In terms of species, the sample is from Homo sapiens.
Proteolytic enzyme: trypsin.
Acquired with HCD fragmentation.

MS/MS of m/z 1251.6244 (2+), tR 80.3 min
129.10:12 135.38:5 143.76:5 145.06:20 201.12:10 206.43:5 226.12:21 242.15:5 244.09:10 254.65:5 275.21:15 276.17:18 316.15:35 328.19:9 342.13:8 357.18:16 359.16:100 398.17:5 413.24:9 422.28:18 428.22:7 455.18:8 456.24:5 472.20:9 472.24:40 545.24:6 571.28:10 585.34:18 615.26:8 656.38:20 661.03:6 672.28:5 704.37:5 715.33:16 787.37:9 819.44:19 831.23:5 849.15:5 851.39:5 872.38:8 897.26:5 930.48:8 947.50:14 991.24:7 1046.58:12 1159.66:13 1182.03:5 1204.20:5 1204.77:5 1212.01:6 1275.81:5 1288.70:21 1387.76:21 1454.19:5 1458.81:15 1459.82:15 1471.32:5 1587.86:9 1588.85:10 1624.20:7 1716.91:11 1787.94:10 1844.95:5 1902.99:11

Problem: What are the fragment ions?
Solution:
359.16	b3
472.24	b4
1288.70	y10
226.12	b2-H2O
1387.76	y11
656.38	y5
145.06	b1
819.44	y6
585.34	y4
276.17	internal-FK
422.28	y3
357.18	internal-DLQ
715.33	b6
1459.82	y12 isotope
1458.81	y12
275.21	y2
947.50	y7
1159.66	y9
1046.58	y8
129.10	y1-H2O
1716.91	y14
1588.85	y13 isotope
1787.94	y15
244.09	internal-QD
1587.86	y13
472.20	internal-DLQD
413.24	internal-AVEL
328.19	internal-VDL
930.48	y7-NH3
428.22	internal-LQDA
545.24	internal-YAYF
242.15	internal-LQ
398.17	internal-YAY

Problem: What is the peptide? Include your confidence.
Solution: [Carbamyl]-TVDLQDAEEAVELVQYAYFKK, probability 99%

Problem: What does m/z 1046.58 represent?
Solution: For m/z 1046.58, the assignment is y8: the last 8 residues (VQYAYFKK), charge 1+.

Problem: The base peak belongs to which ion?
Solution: m/z 359.16 is b3: the first 3 residues (TVD), charge 1+.